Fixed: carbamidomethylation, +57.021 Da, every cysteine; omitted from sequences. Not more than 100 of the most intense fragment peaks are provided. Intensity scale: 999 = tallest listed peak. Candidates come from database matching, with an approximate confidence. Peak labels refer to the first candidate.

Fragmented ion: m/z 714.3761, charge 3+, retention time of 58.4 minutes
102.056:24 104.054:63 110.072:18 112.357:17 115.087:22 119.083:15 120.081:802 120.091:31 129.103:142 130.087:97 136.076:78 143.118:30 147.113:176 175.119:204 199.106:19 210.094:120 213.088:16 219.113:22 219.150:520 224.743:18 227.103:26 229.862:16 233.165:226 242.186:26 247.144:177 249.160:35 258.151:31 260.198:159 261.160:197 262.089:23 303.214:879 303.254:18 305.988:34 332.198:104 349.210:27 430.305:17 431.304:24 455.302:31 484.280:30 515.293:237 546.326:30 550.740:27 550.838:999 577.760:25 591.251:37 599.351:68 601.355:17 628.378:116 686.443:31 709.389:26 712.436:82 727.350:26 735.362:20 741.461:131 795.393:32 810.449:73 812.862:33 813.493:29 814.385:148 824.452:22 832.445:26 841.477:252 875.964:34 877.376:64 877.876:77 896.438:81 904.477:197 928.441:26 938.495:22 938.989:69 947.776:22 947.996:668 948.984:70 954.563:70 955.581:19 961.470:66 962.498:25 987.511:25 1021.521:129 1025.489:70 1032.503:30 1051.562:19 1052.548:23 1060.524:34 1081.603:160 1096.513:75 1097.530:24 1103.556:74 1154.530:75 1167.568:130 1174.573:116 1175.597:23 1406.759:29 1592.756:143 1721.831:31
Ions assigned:
175.119  y1+ +R
303.214  y2+ +K
515.293  y4+ +PD
258.151  y4++
628.378  y5+ +I
741.461  y6+ +I
484.280  y8++ +PE
1081.603  y10+ +GG
1406.759  y13+ +PID
810.449  y15++ +GR
875.964  y16++ +M
904.477  y17++ +G
947.996  y18++ +S
1021.521  y19++ +F
247.144  b2+ +VF
735.362  b7+
1060.524  b10+ +PID
1174.573  b12+ +GG
938.989  y18-H2O++
219.150  a2+
199.106  int PE-CO
213.088  int PD
227.103  int PE
102.056  immonium E
104.054  immonium M
120.081  immonium F
Call: VFSGMGRPIDGGPEIIPDKR, 99%
Modifications: none
Chemical formula: C94H153N27O28S
Precursor mass error: -1.6 ppm
Share of listed intensity explained: 49%
Bonds covered: 13 of 19
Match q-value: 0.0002
Order not shown by the fragments: G6-R7, P8-D10, P13-E14, P17-D18

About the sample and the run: The sample was taken from Clostridioides difficile 630. Conditions of this sample: strain: 630; material: spores; extract: total spore proteins, urea 8 M. The protease here was trypsin. The mass spectrometer used was Q Exactive HF, with HCD as the fragmentation method.